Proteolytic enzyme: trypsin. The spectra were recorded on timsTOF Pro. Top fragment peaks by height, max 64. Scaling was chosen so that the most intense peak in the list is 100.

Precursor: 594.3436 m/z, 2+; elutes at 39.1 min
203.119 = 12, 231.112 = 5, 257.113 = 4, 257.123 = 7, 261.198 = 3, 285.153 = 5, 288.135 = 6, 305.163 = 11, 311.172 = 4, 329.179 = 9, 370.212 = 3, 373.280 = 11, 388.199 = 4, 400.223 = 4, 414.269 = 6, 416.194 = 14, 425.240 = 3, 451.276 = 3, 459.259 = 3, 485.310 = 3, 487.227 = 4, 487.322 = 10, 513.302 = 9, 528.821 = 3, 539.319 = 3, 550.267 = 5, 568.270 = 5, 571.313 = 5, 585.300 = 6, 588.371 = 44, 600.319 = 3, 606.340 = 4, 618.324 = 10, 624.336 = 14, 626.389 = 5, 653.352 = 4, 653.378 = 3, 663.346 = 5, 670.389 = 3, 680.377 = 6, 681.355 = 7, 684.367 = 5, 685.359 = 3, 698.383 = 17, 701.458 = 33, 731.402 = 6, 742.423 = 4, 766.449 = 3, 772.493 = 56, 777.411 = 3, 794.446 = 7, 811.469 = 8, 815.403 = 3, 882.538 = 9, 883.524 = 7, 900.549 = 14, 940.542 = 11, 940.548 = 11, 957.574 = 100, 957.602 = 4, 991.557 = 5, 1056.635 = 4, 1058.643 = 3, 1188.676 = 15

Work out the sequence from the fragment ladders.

With m/z 594.3436 and charge 2+, the precursor has a neutral mass of 1186.673 Da.

We read the y series from the C-terminus, starting from water plus a proton (19.018):
y(n) 373.280: +354.262 = an unread stretch
y(n) 487.322: +114.042 = N
y(n) 588.371: +101.049 = T
y(n) 701.458: +113.087 = L/I
y(n) 772.493: +71.035 = A
y(n) 900.549: +128.056 = Q
y(n) 957.574: +57.025 = G
y(n) 1056.635: +99.061 = V
Step from the final y ion to the whole peptide (MH+): 131.04 = M

From a start of one proton (1.007), the b ions read from the N-terminal end:
b2 231.112: +230.105 = a gap, perhaps E + T, or M + V
b3 288.135: +57.023 = G
b4 416.194: +128.059 = Q
b5 487.227: +71.033 = A
b6 600.319: +113.092 = L/I
b8 815.403: +215.084 = a gap, perhaps N + T, or Q + S
From the final b ion to the full peptide (MH+, water subtracted): 354.27 = an unread stretch

Sequence with mass gaps: MVGQALTN<gap 354.262>. L is written for L/I.

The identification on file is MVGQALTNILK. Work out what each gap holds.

354.262 Da is ILK, whose residues add up to 354.263.
Total: 1186.674 Da calculated, 1186.673 Da from the precursor.

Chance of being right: 99%
Fragment annotation:
373.280: y3
487.322: y4
588.371: y5
701.458: y6
772.493: y7
900.549: y8
957.574: y9
1056.635: y10
528.821: y10^2+
231.112: b2
288.135: b3
416.194: b4
487.227: b5
600.319: b6
815.403: b8
882.538: y8-18
883.524: y8-17
940.548: y9-17
203.119: a2
388.199: a4
257.123: internal GQA
285.153: internal VGQ
311.172: internal LTN-18
329.179: internal LTN